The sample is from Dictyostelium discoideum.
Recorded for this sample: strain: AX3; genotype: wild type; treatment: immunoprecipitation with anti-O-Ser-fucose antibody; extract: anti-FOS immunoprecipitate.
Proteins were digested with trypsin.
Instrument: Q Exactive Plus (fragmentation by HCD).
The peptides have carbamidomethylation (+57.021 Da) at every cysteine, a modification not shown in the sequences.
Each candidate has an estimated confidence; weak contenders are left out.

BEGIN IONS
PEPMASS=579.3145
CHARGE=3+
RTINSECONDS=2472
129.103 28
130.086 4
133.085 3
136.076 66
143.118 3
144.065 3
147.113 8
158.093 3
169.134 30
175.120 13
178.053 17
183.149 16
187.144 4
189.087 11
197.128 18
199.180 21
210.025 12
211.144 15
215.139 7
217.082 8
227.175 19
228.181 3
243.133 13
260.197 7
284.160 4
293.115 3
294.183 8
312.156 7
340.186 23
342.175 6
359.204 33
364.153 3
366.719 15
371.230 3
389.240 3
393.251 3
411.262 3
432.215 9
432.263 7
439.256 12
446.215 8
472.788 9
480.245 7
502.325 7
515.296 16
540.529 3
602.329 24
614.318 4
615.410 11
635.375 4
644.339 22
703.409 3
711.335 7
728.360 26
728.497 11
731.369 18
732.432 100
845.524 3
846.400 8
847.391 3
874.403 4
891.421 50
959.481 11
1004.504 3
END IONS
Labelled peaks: [(147.113, "y1"), (294.183, "y2"), (393.251, "y3"), (197.128, "y3++"), (635.375, "y5"), (732.432, "y6"), (366.719, "y6++"), (845.524, "y7"), (371.230, "b3"), (614.318, "b5"), (728.360, "b6"), (891.421, "b7"), (446.215, "b7++"), (1004.504, "b8"), (129.103, "y1-H2O"), (130.086, "y1-NH3"), (711.335, "b6-NH3"), (874.403, "b7-NH3"), (183.149, "int LP-CO"), (211.144, "int LP"), (215.139, "int IE-CO"), (243.133, "int IE"), (340.186, "int PLE"), (439.256, "int PLEV"), (136.076, "imm(Y)")]
ID: KIENENYLPLEVFK (confidence 99%)
Mods: none
Molecular formula: C81H126N18O24
Theoretical neutral mass: 1734.9192 Da
Error: +1.4 ppm
Explained intensity: 54%
Bond coverage: 9 of 13
From protein: RCR-type E3 ubiquitin transferase (DDB_G0284853, Q54P29)
Location: 277-290
Protein's organism: Dictyostelium discoideum
Neutral mass: 1734.922 Da
Stretches of unproven order: K1-E3, N4-E5, L10-E11